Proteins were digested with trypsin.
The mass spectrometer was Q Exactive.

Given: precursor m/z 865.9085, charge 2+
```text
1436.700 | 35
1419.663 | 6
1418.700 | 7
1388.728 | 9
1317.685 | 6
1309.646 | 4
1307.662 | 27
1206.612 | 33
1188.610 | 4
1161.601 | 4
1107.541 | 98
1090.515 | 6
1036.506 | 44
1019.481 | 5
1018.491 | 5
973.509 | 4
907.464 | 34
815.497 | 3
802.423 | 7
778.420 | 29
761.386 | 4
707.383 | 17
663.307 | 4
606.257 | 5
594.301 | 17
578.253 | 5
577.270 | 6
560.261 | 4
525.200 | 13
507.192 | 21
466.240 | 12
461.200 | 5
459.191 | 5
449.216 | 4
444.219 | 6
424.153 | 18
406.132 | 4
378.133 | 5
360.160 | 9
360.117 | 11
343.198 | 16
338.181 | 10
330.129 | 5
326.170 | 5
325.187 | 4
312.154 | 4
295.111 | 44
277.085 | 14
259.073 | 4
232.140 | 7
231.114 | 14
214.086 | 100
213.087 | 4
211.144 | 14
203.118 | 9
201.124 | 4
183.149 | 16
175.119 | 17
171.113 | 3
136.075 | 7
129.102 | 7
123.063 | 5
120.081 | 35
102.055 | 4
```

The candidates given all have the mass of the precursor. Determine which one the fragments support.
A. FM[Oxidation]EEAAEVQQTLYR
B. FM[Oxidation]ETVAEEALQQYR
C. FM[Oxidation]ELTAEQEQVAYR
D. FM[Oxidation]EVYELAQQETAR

Result: B, FM[Oxidation]ETVAEEALQQYR. Matched b and y ions by option: 6 for A, 15 for B, 6 for C and 5 for D.

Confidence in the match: 99%
Fragment ions: y9 at 1107.541, b2 at 295.111, y8 at 1036.506, y12 at 1436.700, Imm-F at 120.081, y7 at 907.464, y10 at 1206.612, y6 at 778.420, y11 at 1307.662, b4-18 at 507.192, b3 at 424.153, y4 at 594.301, y5 at 707.383, y1 at 175.119, int(M[Oxidation]E) at 277.085, b2-64 at 231.114, b4 at 525.200, y3 at 466.240, y2 at 338.181, Imm-Y at 136.075, y12-18 at 1418.700, y12-17 at 1419.663, y9-17 at 1090.515, y4-17 at 577.270, int(AEE) at 330.129, int(M[Oxidation]ET) at 378.133, y8-18 at 1018.491, b4-64 at 461.200, b5-18 at 606.257, y8-17 at 1019.481, Imm-E at 102.055, int(TV) at 201.124, y10-18 at 1188.610, y3-17 at 449.216, y6-17 at 761.386, int(M[Oxidation]E-18) at 259.073, int(VA) at 171.113